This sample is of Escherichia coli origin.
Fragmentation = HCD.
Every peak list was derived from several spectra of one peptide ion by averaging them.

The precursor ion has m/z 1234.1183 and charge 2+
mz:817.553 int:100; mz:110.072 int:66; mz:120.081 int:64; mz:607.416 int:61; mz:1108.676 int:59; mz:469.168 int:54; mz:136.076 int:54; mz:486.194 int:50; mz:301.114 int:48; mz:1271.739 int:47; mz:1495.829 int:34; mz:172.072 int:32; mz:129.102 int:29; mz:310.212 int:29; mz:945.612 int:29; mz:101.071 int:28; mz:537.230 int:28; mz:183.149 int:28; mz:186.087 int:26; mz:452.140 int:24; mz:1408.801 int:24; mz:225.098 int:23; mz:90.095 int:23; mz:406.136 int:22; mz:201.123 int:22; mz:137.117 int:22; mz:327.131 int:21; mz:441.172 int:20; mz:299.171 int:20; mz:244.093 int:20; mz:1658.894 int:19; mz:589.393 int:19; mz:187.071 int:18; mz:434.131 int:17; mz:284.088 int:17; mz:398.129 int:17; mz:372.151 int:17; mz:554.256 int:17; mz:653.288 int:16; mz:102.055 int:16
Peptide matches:
1) NGENALAF(+0.98)YSHYYQPLPLVLR(+0.98) (confidence 0.30)
2) NGENALAF(+0.98)YSHYYQ(+0.98)PLPLVLR (confidence 0.30)
3) other (confidence 0.40)
Peaks accounted for (best match): [(101.071, "immonium Q"), (102.055, "immonium E"), (110.072, "immonium H"), (120.081, "immonium F"), (136.076, "immonium Y"), (172.072, "b2"), (284.088, "b3-17"), (299.171, "int(NAL)"), (301.114, "b3"), (310.212, "int(PLV)"), (372.151, "int(GENA)"), (398.129, "b4-17"), (469.168, "b5-17"), (486.194, "b5"), (653.288, "b7-17")]